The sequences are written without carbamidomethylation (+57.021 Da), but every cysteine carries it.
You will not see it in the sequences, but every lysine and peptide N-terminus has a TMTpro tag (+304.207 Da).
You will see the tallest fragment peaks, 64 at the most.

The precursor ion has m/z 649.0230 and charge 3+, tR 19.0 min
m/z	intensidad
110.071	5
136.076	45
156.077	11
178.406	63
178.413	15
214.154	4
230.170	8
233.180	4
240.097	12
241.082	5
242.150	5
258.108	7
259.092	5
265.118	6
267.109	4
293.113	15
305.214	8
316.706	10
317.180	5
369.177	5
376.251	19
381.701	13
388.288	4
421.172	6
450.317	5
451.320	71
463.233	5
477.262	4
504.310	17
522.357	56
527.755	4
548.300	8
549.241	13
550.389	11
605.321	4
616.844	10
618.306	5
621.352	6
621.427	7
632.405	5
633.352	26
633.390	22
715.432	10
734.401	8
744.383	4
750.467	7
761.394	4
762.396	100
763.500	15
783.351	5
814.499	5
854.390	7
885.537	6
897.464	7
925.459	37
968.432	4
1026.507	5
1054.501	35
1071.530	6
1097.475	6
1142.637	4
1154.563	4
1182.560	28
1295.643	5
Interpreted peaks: {"y1 +K": 451.32, "y2 +A": 522.36, "y4 +IQ": 763.50, "b1 +A": 376.25, "b2 +Q": 504.31, "b3 +E": 633.35, "b4 +E": 762.40, "b5 +Y": 925.46, "b6 +E": 1054.50, "b7 +Q": 1182.56, "b8 +I": 1295.64, "y3-H2O": 632.41, "y3-NH3": 633.39, "b4-H2O": 744.38, "a4": 734.40, "a5": 897.46, "a6": 1026.51, "a7": 1154.56, "QI-CO internal": 214.15, "QE-H2O internal": 240.10, "EE-H2O internal": 241.08, "QI internal": 242.15, "QE internal": 258.11, "EE internal": 259.09, "EY-CO internal": 265.12, "EY internal": 293.11, "YEQ internal": 421.17, "immonium Y": 136.08, "whole tag": 305.21}
Proposed sequence: AQEEYEQIQAK, secure
PTMs: only the fixed ones
Share of listed intensity explained: 67%
Backbone bonds with an ion: 10 of 10
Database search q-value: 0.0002
Source protein: Thyroid transcription factor 1-associated protein 26 (CCDC59, Q9P031)
Species: Homo sapiens
Order taken from the database: none
Likely co-fragmented peptide: APLEVAQEH, 2+, precursor 649.36. Ions: y1 156.08, b4 715.43, b5 814.50, b6 885.54, b8 1142.64

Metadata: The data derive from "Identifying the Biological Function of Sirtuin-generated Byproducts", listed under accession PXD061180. Taxon: Homo sapiens. Conditions of this sample: strain: HCT116; material: cell lysate; extract: soluble fraction after 48-58 °C heat gradient; multiplexed treatments: water control, O-acetyl-ADP-ribose, ADP-ribose, nicotinamide, NAD, AMP (1 mM each). Protease used: trypsin. Acquisition: HCD on Orbitrap Fusion Lumos.